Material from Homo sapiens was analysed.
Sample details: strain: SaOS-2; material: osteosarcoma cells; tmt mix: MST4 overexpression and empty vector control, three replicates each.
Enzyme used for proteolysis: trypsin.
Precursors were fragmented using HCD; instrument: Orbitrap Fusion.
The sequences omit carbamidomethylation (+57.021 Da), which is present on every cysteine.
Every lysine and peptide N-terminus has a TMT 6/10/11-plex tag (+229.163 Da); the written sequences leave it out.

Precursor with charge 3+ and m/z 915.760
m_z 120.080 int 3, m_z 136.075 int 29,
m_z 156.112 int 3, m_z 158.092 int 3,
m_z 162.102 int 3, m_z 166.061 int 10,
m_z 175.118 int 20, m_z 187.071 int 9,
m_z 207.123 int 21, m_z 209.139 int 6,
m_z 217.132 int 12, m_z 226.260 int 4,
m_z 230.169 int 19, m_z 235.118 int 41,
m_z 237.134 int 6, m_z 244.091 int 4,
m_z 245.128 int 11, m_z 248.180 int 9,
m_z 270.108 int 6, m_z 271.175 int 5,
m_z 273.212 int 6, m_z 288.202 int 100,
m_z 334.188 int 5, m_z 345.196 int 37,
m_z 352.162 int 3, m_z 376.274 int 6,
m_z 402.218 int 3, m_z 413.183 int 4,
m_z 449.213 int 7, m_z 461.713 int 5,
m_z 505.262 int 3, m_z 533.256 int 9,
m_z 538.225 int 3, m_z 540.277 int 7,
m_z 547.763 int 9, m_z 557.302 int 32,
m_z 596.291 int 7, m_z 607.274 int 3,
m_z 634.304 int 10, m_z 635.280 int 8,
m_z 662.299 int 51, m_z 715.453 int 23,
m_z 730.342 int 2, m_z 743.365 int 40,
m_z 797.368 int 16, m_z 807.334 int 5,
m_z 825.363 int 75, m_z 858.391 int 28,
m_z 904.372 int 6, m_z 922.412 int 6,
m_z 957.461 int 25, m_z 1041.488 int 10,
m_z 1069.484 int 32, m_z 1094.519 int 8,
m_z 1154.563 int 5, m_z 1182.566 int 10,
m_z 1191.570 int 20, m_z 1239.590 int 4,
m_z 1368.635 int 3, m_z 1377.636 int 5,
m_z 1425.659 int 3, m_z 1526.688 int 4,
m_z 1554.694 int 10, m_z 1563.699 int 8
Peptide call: DGMEYPFIGEGEPHVDGEPGDLR - 99%
Mods: only the fixed ones | Intensity explained: 89% | Bond coverage: 19 of 22 | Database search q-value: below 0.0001 | From protein: DnaJ homolog subfamily B member 11 (DNAJB11, Q9UBS4) | Position in protein: 218-240 | Organism: Homo sapiens | Precursor neutral mass: 2744.258 Da
Peak identities: 120.08 [imm. F], 136.08 [imm. Y], 158.09 [y1-NH3], 175.12 [y1], 187.07 [int(GE)], 207.12 [int(PH-CO)], 209.14 [int(HV-CO)], 217.13 [int(PF-CO)], 230.17 [cleaved tag], 235.12 [int(PH)], 237.13 [int(HV)], 244.09 [int(GEG)], 245.13 [int(PF)], 270.11 [int(PGD)], 271.18 [y2-NH3], 288.20 [y2], 334.19 [int(PHV)], 345.20 [b1], 352.16 [int(HVD)], 402.22 [b2], 449.21 [int(PHVD)], 505.26 [a3], 533.26 [b3], 540.28 [y5-NH3], 547.76 [y10²⁺], 557.30 [y5], 596.29 [y11²⁺], 634.30 [a4], 635.28 [int(PHVDGE)], 662.30 [b4], 743.37 [y7], 797.37 [a5], 825.36 [b5], 858.39 [y8], 922.41 [b6], 957.46 [y9], 1041.49 [a7], 1069.48 [b7], 1094.52 [y10], 1182.57 [b8], 1191.57 [y11], 1239.59 [b9], 1368.64 [b10], 1377.64 [y13], 1425.66 [b11], 1554.69 [b12], 1563.70 [y15]